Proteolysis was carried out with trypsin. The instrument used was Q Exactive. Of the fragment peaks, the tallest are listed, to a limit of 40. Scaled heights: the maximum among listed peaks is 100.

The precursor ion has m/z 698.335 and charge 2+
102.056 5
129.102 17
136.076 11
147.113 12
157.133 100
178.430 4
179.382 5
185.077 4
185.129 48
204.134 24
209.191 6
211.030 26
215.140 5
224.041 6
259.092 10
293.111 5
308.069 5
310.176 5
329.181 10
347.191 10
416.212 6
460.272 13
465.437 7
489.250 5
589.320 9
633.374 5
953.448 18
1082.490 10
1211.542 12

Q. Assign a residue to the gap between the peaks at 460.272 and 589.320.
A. With a residue mass of 129.043, glutamate (E) matches the gap of 129.048.

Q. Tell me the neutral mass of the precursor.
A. 1394.655 Da [(m/z − 1.00728) × 2].

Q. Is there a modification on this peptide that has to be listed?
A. Yes, as follows: methylation on E10.

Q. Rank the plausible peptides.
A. ALEESNYELE[Methyl]GK
Probability correct: 90%

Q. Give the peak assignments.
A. 147.113 y1, 204.134 y2, 347.191 y3, 460.272 y4, 589.320 y5, 953.448 y8, 1082.490 y9, 1211.542 y10, 185.129 b2, 129.102 y1-H2O, 329.181 y3-H2O, 157.133 a2, 259.092 int. EE, 293.111 int. YE, 102.056 imm. E, 136.076 imm. Y

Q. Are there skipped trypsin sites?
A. The peptide contains none.

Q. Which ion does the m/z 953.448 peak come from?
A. The peak at m/z 953.448 is the ion y8, which here means the last 8 residues (SNYELEGK), charge 1+.

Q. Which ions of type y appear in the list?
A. y1, y2, y3, y4, y5, y8, y9 and y10.